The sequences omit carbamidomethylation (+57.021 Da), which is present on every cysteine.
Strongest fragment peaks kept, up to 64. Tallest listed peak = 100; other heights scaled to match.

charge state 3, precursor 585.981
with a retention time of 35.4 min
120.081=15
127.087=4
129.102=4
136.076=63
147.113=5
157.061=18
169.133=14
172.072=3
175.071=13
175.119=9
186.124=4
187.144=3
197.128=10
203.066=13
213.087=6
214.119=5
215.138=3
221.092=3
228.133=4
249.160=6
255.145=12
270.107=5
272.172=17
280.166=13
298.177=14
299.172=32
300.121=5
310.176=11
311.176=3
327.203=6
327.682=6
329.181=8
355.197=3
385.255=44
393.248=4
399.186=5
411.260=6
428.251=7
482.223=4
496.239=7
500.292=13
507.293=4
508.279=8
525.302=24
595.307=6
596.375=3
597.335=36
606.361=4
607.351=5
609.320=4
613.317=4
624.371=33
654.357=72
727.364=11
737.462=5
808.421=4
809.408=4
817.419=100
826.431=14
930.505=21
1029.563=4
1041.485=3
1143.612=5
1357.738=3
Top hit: SDPVTLNVLYGPDLPR [99%]
Formula: C79H126N20O25; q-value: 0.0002; Stretches of unproven order: S1-D2, T5-L6, P12-D13
Peak labels:
y7 817.42
y6 654.36
Imm-Y 136.08
y3 385.26
y5 597.34
PVTLNV internal 624.37
y5++ 299.17
PVTLN internal 525.30
y8 930.51
y2 272.17
PVT internal 298.18
b8 826.43
PV-CO internal 169.13
b2 203.07
a2 175.07
PVT-H2O internal 280.17
y2-NH3 255.15
b7 727.36
PV internal 197.13
y1 175.12
TLN internal 329.18
VTLN internal 428.25
LNV internal 327.20
PVTL internal 411.26
DP internal 213.09
y6++ 327.68
b6-H2O 595.31
GPD internal 270.11
b4 399.19
y10 1143.61
b3 300.12
NV internal 214.12
LN internal 228.13
NV-CO internal 186.12
b6 613.32
b8-NH3 809.41
b5-H2O 482.22
b8-H2O 808.42
y9 1029.56
YG internal 221.09
TL-CO internal 187.14
y12 1357.74
TL internal 215.14

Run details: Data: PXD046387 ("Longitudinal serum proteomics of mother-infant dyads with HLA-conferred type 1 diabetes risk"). The sample is from Homo sapiens. Conditions of this sample: material: serum; clinical group: HLA-conferred type 1 diabetes risk; time: time of delivery. Digestion was done with trypsin. Setup: Q Exactive HF, HCD.